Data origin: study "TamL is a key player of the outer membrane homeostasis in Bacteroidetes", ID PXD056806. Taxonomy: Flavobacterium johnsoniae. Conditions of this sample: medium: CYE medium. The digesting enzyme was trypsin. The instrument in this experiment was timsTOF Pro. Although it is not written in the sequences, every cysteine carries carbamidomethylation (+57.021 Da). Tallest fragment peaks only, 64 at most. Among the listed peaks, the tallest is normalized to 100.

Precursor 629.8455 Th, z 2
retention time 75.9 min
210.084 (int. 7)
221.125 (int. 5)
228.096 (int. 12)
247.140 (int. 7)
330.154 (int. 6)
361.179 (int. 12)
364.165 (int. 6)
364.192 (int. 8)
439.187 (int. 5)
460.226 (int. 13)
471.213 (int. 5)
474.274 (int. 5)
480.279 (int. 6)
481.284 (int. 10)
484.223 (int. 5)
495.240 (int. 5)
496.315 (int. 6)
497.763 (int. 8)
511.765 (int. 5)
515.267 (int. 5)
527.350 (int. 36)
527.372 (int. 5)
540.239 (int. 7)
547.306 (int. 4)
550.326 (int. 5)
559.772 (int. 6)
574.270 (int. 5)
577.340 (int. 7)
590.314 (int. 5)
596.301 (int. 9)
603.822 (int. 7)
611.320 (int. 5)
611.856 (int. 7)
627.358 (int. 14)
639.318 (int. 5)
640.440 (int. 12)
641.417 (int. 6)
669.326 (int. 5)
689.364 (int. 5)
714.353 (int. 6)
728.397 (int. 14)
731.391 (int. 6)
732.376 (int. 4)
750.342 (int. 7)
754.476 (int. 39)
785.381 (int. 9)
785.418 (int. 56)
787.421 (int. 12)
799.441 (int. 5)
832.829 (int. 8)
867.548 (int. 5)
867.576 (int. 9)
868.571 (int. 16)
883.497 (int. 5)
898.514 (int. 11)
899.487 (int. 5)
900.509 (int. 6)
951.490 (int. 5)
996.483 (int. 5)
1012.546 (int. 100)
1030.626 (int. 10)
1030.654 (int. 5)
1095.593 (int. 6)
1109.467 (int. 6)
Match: FVNLGTFSFVK - confident
Modifications: none; Calculated monoisotopic mass: 1257.6758 Da; Bond coverage: 6 of 10; Precursor neutral mass: 1257.676 Da; Order not fixed by the main ion series: F1-V2, S8-K11
Fragment ions: y4 = 480.279, y5 = 627.358, y6 = 728.397, y7 = 785.418, y8 = 898.514, y9 = 1012.546, b2 = 247.140, b4 = 474.274, y9-H2O^2 = 497.763, y10-H2O^2 = 547.306, b9-NH3 = 996.483